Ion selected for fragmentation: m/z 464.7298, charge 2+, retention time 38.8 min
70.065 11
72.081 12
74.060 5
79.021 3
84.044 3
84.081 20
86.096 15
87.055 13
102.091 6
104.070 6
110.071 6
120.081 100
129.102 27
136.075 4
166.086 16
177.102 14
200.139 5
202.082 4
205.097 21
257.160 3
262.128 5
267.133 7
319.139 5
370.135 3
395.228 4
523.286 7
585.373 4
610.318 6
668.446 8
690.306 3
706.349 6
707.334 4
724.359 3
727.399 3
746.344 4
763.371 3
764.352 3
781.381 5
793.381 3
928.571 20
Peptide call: FGNSGAKTF (very strong)
Modifications: none
Error: +0.0 ppm
Intensity explained: 65%
Bond coverage: 7 of 8
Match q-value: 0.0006
Organism: Homo sapiens
Precursor neutral mass: 927.445 Da
Identified fragments:
- T immonium, 74.060
- K-NH3 immonium, 84.081
- N immonium, 87.055
- F immonium, 120.081
- y1+, 166.086
- a2+, 177.102
- int AK, 200.139
- int NS, 202.082
- b2+, 205.097
- int GAK, 257.160
- y2+, 267.133
- b3+, 319.139
- y3+, 395.228
- y5+, 523.286
- y6+, 610.318
- y7-H2O+, 706.349
- y7-NH3+, 707.334
- y7+, 724.359
- b8-NH3+, 746.344
- b8+, 763.371
- y8-NH3+, 764.352
- y8+, 781.381

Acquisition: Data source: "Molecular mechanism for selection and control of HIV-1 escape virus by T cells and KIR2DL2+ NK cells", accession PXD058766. Species listed for the study: Homo sapiens and Human immunodeficiency virus 1. Enzyme field: none; sample not digested. Note that the instrument was Q Exactive HF.